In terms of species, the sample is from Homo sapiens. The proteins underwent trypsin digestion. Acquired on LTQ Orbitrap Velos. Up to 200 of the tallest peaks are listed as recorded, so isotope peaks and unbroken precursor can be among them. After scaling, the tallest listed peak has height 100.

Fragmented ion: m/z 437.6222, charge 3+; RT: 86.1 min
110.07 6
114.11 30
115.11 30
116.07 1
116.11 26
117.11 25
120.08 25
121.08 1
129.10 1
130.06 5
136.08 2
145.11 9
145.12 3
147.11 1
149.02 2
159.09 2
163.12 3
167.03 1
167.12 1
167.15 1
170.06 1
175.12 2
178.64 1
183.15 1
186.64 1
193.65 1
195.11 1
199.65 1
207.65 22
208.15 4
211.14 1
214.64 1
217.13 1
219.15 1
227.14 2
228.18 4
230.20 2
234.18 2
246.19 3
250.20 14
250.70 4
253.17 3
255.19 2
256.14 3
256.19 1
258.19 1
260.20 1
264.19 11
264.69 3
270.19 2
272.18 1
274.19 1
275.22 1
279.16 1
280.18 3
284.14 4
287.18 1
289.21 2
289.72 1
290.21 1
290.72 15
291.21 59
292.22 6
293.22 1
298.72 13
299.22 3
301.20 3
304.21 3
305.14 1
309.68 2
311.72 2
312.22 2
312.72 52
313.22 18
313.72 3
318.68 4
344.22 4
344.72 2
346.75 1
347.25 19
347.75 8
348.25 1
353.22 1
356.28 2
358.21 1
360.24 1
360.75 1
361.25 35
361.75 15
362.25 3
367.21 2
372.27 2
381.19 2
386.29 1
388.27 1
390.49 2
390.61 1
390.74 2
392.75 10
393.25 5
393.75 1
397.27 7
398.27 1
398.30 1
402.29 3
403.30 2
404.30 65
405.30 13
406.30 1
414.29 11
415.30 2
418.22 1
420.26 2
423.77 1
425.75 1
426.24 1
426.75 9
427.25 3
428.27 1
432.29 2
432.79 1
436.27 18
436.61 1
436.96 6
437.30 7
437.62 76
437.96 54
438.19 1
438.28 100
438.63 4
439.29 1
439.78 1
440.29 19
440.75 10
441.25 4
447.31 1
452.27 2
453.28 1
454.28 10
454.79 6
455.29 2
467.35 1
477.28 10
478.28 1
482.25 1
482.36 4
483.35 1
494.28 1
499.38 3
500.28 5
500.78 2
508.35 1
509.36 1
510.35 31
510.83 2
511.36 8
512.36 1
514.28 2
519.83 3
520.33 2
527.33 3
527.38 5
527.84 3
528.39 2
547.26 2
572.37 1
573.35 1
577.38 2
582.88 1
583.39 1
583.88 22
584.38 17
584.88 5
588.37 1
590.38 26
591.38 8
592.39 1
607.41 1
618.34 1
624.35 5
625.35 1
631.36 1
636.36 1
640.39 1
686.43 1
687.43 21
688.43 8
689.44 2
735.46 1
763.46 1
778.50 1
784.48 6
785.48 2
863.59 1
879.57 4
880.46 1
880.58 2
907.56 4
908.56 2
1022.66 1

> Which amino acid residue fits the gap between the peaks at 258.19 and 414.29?
Measured gap 156.10 versus residue mass 156.10: a match to arginine (R).

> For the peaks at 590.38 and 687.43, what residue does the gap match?
The two peaks differ by 97.05; this matches proline (P), residue mass 97.05.

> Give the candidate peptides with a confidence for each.
[iTRAQ4plex]-LRLPPWLK[iTRAQ4plex] (prob. 0.99)

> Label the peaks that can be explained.
114.11: reporter ion, 115.11: reporter ion, 116.11: reporter ion, 117.11: reporter ion, 159.09: W immonium, 167.12: int PP-CO, 183.15: int LP-CO, 195.11: int PP, 207.65: b2 2+, 208.15: b2 2+ M+1, 211.14: int LP, 230.20: a1, 255.19: b3-H2O 2+, 256.14: int PW-CO, 258.19: b1, 264.19: b3 2+, 264.69: b3 2+ M+1, 270.19: int RL, 274.19: y1-NH3, 284.14: int PW, 287.18: y3-NH3 2+, 291.21: y1, 292.22: y1 M+1, 293.22: y1 M+2, 304.21: b4-NH3 2+, 312.72: b4 2+, 313.22: b4 2+ M+1, 313.72: b4 2+ M+2, 344.22: y4 2+, 344.72: y4 2+ M+1, 361.25: b5 2+, 361.75: b5 2+ M+1, 362.25: b5 2+ M+2, 381.19: int PPW, 392.75: y5 2+, 393.25: y5 2+ M+1, 393.75: y5 2+ M+2, 397.27: b2-NH3, 398.27: b2-NH3 M+1, 404.30: y2, 405.30: y2 M+1, 406.30: y2 M+2, 414.29: b2, 415.30: b2 M+1, 437.62: p 3+, 437.96: p 3+ M+1, 454.28: b6 2+, 454.79: b6 2+ M+1, 455.29: b6 2+ M+2, 499.38: a3, 509.36: b3-H2O, 510.35: b3-NH3, 510.83: b7 2+, 511.36: b3-NH3 M+1, 512.36: b3-NH3 M+2, 572.37: y3-H2O, 573.35: y3-NH3, 590.38: y3, 591.38: y3 M+1, 592.39: y3 M+2, 607.41: b4-NH3, 687.43: y4, 688.43: y4 M+1, 689.44: y4 M+2, 784.48: y5, 785.48: y5 M+1, 879.57: a6, 907.56: b6, 908.56: b6 M+1

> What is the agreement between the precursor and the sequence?
That is an error of -2.3 ppm, since the calculated m/z is 437.6232.

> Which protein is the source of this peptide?
Lipoyl synthase, mitochondrial (LIAS, O43766), residues 74 to 81.

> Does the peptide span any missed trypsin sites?
Yes, 1; the enzyme did not cut after R2.